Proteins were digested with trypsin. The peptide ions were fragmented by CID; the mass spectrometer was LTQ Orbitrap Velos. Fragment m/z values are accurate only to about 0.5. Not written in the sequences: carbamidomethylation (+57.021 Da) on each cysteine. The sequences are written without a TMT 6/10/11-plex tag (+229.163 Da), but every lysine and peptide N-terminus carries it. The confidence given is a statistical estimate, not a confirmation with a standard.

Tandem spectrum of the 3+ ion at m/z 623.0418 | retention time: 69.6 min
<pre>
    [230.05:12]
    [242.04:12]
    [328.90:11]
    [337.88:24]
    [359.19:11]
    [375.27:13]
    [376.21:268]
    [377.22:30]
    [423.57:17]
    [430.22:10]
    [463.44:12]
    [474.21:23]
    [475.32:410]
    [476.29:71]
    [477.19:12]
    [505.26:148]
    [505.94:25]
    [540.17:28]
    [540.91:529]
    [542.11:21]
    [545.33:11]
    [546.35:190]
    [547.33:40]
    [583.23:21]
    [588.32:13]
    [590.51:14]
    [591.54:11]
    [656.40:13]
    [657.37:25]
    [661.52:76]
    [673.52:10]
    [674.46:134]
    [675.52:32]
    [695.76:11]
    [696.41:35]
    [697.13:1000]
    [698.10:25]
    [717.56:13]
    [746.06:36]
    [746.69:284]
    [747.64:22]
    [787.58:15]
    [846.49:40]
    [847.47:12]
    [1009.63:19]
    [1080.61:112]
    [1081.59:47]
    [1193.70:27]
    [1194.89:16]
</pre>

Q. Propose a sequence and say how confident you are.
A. LFQVEYAIQAVK - 0.99

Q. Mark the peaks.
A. 337.88: y4^2+; 376.21: y1; 377.22: y1 13C; 475.32: y2; 476.29: y2 13C; 505.26: b6^2+; 540.91: b7^2+; 546.35: y3; 547.33: y3 13C; 657.37: y4-NH3; 661.52: b9^2+; 674.46: y4; 675.52: y4 13C; 697.13: b10^2+; 746.69: b11^2+; 846.49: b5; 847.47: b5 13C; 1080.61: b7; 1081.59: b7 13C; 1193.70: b8; 1194.89: b8 13C

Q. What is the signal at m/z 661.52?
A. m/z 661.52: b9^2+, the first 9 residues (LFQVEYAIQ), charge 2+.